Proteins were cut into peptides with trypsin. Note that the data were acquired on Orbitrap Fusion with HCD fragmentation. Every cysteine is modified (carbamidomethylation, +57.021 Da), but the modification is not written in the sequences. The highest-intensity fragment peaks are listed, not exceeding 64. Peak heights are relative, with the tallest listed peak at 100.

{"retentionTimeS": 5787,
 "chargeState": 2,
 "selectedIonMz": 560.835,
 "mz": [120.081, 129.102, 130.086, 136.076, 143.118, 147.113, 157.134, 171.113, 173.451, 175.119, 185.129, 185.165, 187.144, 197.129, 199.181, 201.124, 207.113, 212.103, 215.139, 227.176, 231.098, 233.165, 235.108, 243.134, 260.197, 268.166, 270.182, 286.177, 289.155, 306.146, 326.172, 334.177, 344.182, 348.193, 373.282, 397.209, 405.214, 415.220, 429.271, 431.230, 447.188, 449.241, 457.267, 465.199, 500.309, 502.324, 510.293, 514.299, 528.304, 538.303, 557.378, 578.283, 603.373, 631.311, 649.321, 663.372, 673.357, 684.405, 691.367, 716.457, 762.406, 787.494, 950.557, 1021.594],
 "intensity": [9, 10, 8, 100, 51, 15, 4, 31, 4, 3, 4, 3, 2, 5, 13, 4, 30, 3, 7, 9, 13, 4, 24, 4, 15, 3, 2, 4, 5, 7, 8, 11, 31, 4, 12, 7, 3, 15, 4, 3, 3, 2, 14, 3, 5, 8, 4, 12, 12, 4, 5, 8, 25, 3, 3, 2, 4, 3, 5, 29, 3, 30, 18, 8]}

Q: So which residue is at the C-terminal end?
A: Residue: lysine (K).

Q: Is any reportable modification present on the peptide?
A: Nope.

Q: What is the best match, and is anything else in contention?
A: VAYAITELIK 99%

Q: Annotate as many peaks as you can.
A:
129.102,y1-H2O
130.086,y1-NH3
136.076,Imm-Y
143.118,a2
147.113,y1
157.134,AI-CO internal
171.113,b2
185.129,AI internal
187.144,IT-CO internal
197.129,IT-H2O internal
199.181,LI-CO internal
207.113,AY-CO internal
215.139,IT internal
227.176,LI internal
231.098,TE internal
235.108,AY internal
243.134,EL internal
260.197,y2
268.166,AIT-H2O internal
286.177,AIT internal
306.146,AYA internal
326.172,ITE-H2O internal
334.177,b3
344.182,ITE internal
348.193,YAI internal
373.282,y3
405.214,b4
415.220,AITE internal
449.241,YAIT internal
457.267,ITEL internal
502.324,y4
603.373,y5
716.457,y6
787.494,y7
950.557,y8
1021.594,y9

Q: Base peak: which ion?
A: m/z 136.076 is Imm-Y: the immonium ion of tyrosine.

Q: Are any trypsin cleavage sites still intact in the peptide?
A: The peptide contains none.

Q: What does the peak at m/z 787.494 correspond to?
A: Identity of m/z 787.494: y7 - the last 7 residues (AITELIK), charge 1+.

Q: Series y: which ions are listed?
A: y1, y2, y3, y4, y5, y6, y7, y8 and y9.